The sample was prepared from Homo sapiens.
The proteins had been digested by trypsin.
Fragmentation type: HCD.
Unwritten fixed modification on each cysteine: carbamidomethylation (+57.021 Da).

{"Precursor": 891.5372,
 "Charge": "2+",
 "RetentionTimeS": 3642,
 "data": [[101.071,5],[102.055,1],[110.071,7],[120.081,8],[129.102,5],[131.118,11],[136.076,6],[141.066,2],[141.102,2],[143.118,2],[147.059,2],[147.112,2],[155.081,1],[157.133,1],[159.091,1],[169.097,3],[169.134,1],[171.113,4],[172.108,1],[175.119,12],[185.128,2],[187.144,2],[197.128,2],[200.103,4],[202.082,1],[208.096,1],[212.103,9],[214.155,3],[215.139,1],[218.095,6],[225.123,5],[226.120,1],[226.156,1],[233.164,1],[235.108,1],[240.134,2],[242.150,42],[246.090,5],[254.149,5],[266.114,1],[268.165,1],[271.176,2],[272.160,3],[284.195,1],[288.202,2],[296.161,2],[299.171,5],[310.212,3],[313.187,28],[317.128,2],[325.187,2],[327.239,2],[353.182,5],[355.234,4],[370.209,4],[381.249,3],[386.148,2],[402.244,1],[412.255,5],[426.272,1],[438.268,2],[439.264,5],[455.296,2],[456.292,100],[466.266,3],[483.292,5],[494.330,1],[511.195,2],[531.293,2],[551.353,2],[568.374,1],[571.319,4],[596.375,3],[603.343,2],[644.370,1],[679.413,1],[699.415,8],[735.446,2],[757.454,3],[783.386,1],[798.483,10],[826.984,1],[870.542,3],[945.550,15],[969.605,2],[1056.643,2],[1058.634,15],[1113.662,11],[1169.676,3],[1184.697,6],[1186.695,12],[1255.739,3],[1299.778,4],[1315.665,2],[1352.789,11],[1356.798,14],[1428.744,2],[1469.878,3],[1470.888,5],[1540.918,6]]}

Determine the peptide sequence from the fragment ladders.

For the precursor at m/z 891.5372 in charge state 2+, the neutral mass is 1781.060 Da.

y-ion ladder, read starting at the C-terminus, from H2O plus a proton (19.018):
y1 175.119: +156.101 = R
y2 288.202: +113.083 = L/I
y4 456.292: +168.090 = a gap that fits A + P (order open)
y5 571.319: +115.027 = D
y6 699.415: +128.096 = K
y7 798.483: +99.068 = V
y8 945.550: +147.067 = F
y9 1058.634: +113.084 = L/I
y10 1186.695: +128.061 = Q
y11 1299.778: +113.083 = L/I
y12 1356.798: +57.020 = G
y13 1469.878: +113.080 = L/I
y14 1540.918: +71.040 = A
From the final y ion to the whole peptide (MH+): 241.15 = a gap that fits L/I + Q (order open)

b series, N-terminal residue first, counted from a proton (1.007):
b2 242.150: +241.143 = a gap that fits L/I + Q (order open)
b3 313.187: +71.037 = A
b4 426.272: +113.085 = L/I
b5 483.292: +57.020 = G
b6 596.375: +113.083 = L/I

What the steps support is {241.143}ALGLQLFVKD{168.090}LR; they leave the rest open. Each L may be isoleucine.

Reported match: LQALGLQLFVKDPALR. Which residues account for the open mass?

241.143 Da is LQ, whose residues add up to 241.143.
168.090 Da is PA, whose residues add up to 168.090.
Its calculated mass is 1781.056 Da, and the precursor gives 1781.060.

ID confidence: 99%
Identified fragments: y1+ (175.12) | y2+ (288.20) | y4+ (456.29) | y5+ (571.32) | y6+ (699.42) | y7+ (798.48) | y8+ (945.55) | y9+ (1058.63) | y10+ (1186.70) | y11+ (1299.78) | y12+ (1356.80) | y13+ (1469.88) | y13++ (735.45) | y14+ (1540.92) | b2+ (242.15) | b3+ (313.19) | b4+ (426.27) | b5+ (483.29) | b6+ (596.38) | y2-NH3+ (271.18) | y4-NH3+ (439.26) | y10-NH3+ (1169.68) | b2-NH3+ (225.12) | b3-NH3+ (296.16) | b5-NH3+ (466.27) | a2+ (214.16) | a5+ (455.30) | int. PA-CO (141.10) | int. LG-CO (143.12) | int. AL-CO (157.13) | int. PA (169.10) | int. LG (171.11) | int. QA-CO (172.11) | int. AL (185.13) | int. QA (200.10) | int. LGL (284.20) | int. GLQ (299.17) | int. LQL (355.23) | int. QALG (370.21) | int. LGLQ (412.26) | immonium Q (101.07) | immonium F (120.08)